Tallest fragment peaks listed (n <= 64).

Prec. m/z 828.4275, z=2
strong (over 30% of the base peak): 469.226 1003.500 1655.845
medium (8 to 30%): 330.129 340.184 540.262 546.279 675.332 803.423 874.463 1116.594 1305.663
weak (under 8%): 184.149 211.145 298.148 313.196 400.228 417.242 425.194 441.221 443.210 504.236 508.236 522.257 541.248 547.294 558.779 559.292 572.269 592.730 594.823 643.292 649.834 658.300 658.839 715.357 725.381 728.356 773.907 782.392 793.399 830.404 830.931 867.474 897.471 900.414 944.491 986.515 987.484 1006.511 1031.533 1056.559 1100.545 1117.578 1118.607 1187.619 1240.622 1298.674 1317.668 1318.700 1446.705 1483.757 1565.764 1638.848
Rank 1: (+26)-ALEEALEAKEELER (confidence 90%)
Mass error: -0.6 ppm | Share of listed intensity explained: 71% | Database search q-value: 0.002 | Taxon: Mus musculus | Order taken from the database: A1-L2, L12-R14
Ion assignments:
b2: 211.15
int EEA: 330.13
b3: 340.18
y3: 417.24
int LEEA: 443.21
b4: 469.23
b5-H2O: 522.26
b5: 540.26
y4: 546.28
y11-H2O 2+: 649.83
y5-NH3: 658.30
y11 2+: 658.84
y5: 675.33
b7: 782.39
y6: 803.42
y7: 874.46
y8: 1003.50
y9: 1116.59
y10: 1187.62
y11-H2O: 1298.67
precursor: 1655.85

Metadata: The sample derives from Mus musculus. The sample: material: sperm from caudal epididymis; time: 8 weeks old; multiplexed genotypes: Tmem232 knockout and wild type. The protein sample was treated with trypsin for digestion. Instrument used: timsTOF Pro. Charge deconvolution was applied to those fragments whose charge was readable.